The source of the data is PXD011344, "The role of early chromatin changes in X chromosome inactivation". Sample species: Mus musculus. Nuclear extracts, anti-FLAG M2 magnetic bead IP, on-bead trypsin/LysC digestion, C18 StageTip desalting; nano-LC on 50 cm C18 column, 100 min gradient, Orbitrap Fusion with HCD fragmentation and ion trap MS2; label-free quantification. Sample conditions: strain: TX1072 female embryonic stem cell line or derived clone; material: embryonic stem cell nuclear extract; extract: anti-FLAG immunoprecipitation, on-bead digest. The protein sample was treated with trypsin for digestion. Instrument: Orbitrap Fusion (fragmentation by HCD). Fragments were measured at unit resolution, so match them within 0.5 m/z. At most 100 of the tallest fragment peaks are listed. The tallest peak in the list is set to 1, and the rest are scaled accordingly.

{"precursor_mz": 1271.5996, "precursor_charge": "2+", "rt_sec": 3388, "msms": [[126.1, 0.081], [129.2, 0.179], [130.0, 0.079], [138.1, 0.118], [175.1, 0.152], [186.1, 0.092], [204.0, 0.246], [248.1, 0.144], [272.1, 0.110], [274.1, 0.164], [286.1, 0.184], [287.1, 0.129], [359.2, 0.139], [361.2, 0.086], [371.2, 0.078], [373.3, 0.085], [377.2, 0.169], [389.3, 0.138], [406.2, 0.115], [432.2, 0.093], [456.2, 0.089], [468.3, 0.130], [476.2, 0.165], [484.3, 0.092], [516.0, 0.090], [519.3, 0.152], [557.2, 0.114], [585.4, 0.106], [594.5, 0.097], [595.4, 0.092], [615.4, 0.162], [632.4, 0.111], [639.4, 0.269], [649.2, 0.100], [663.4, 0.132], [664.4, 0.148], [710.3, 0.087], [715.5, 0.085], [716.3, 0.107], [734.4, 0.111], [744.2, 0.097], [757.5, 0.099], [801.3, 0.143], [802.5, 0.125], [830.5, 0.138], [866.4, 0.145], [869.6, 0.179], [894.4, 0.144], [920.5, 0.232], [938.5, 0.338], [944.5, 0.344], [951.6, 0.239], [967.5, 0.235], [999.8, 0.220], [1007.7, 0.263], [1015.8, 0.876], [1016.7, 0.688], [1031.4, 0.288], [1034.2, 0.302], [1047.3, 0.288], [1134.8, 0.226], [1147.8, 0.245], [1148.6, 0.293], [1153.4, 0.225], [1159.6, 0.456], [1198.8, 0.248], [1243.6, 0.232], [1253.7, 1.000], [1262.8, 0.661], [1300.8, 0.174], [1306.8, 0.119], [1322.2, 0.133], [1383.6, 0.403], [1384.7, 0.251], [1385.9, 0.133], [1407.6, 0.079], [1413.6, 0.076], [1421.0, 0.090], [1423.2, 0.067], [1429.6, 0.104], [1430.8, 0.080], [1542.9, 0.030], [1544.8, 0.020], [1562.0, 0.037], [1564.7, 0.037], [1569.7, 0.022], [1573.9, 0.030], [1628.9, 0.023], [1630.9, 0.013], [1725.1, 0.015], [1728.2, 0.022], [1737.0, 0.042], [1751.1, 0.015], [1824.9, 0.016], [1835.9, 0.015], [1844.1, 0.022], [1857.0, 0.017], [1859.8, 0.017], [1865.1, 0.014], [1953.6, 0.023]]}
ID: SWASLFHDSKP[Oxidation]SASSPMAYVETK
Posterior probability: 70%
Alternative assignments: SWASLFHDSKPSASSPM[Oxidation]AYVETK (30%)
The peaks do not settle the modification site.
From protein: Ubiquitin carboxyl-terminal hydrolase 10 (Usp10, P52479)
Organism: Mus musculus
Identified fragments (best match):
| m/z | ion |
|---|---|
| 248.1 | y2 |
| 377.2 | y3 |
| 476.2 | y4 |
| 639.4 | y5 |
| 710.3 | y6 |
| 938.5 | y8 |
| 1383.6 | y13 |
| 999.8 | y18++ |
| 274.1 | b2 |
| 432.2 | b4 |
| 944.5 | b8 |
| 1031.4 | b9 |
| 1159.6 | b10 |
| 1430.8 | b13 |
| 1034.2 | b19++ |
| 1198.8 | b22++ |
| 129.2 | y1-H2O |
| 359.2 | y3-H2O |
| 920.5 | y8-H2O |
| 1253.7 | y12-NH3 |
| 1413.6 | b13-NH3 |
| 664.4 | a6 |
| 801.3 | a7 |
| 1262.8 | prec-H2O++ |
| 1384.7 | y13 isotope |